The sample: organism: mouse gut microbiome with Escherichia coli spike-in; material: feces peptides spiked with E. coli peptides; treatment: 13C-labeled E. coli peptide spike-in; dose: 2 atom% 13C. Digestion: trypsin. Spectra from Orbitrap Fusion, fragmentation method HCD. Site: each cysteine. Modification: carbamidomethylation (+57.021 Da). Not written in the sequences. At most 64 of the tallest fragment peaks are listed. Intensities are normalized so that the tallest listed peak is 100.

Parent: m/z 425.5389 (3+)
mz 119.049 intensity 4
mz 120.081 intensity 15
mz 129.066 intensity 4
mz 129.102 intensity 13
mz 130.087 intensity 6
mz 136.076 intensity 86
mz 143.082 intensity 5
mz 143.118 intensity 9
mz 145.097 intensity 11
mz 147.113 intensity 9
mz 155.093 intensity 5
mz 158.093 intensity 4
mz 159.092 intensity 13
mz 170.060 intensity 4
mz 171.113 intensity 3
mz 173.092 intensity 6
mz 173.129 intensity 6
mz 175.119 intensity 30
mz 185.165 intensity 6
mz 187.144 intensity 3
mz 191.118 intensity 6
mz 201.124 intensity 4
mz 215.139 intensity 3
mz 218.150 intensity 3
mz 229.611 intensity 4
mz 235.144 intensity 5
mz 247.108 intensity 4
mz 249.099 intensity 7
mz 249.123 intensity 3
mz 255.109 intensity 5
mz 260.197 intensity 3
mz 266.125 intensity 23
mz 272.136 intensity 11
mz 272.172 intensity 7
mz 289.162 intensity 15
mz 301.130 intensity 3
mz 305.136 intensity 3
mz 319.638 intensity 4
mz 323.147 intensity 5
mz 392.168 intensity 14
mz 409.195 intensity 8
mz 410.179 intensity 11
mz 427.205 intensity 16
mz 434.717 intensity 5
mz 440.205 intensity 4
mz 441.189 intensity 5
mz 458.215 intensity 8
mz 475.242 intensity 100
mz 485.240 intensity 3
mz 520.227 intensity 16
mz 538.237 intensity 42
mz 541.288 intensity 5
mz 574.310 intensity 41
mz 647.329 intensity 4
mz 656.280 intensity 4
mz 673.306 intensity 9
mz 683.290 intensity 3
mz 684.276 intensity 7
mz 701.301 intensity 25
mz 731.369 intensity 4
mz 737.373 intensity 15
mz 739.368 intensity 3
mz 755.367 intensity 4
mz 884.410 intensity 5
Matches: {"HQGSQYVWNR": "99%"}
Elemental formula: C56H79N19O16
Monoisotopic mass: 1273.5952 Da
Mass error: -0.3 ppm
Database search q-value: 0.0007
Precursor neutral mass: 1273.595 Da
Interpreted peaks:
mz 119.049 intensity 4 "?"
mz 120.081 intensity 15 "?"
mz 129.066 intensity 4 "?"
mz 129.102 intensity 13 "?"
mz 130.087 intensity 6 "?"
mz 136.076 intensity 86 "immonium Y"
mz 143.082 intensity 5 "?"
mz 143.118 intensity 9 "?"
mz 145.097 intensity 11 "?"
mz 147.113 intensity 9 "?"
mz 155.093 intensity 5 "?"
mz 158.093 intensity 4 "y1-NH3"
mz 159.092 intensity 13 "immonium W"
mz 170.060 intensity 4 "?"
mz 171.113 intensity 3 "?"
mz 173.092 intensity 6 "?"
mz 173.129 intensity 6 "?"
mz 175.119 intensity 30 "y1"
mz 185.165 intensity 6 "?"
mz 187.144 intensity 3 "?"
mz 191.118 intensity 6 "?"
mz 201.124 intensity 4 "?"
mz 215.139 intensity 3 "?"
mz 218.150 intensity 3 "?"
mz 229.611 intensity 4 "y3-NH3++"
mz 235.144 intensity 5 "?"
mz 247.108 intensity 4 "?"
mz 249.099 intensity 7 "b2-NH3"
mz 249.123 intensity 3 "?"
mz 255.109 intensity 5 "?"
mz 260.197 intensity 3 "?"
mz 266.125 intensity 23 "b2"
mz 272.136 intensity 11 "y2-NH3"
mz 272.172 intensity 7 "?"
mz 289.162 intensity 15 "y2"
mz 301.130 intensity 3 "internal-WN"
mz 305.136 intensity 3 "b3-H2O"
mz 319.638 intensity 4 "?"
mz 323.147 intensity 5 "b3"
mz 392.168 intensity 14 "b4-H2O"
mz 409.195 intensity 8 "?"
mz 410.179 intensity 11 "b4"
mz 427.205 intensity 16 "?"
mz 434.717 intensity 5 "?"
mz 440.205 intensity 4 "?"
mz 441.189 intensity 5 "?"
mz 458.215 intensity 8 "y3-NH3"
mz 475.242 intensity 100 "y3"
mz 485.240 intensity 3 "?"
mz 520.227 intensity 16 "b5-H2O"
mz 538.237 intensity 42 "b5"
mz 541.288 intensity 5 "?"
mz 574.310 intensity 41 "y4"
mz 647.329 intensity 4 "?"
mz 656.280 intensity 4 "?"
mz 673.306 intensity 9 "a6"
mz 683.290 intensity 3 "b6-H2O"
mz 684.276 intensity 7 "b6-NH3"
mz 701.301 intensity 25 "b6"
mz 731.369 intensity 4 "?"
mz 737.373 intensity 15 "y5"
mz 739.368 intensity 3 "?"
mz 755.367 intensity 4 "?"
mz 884.410 intensity 5 "?"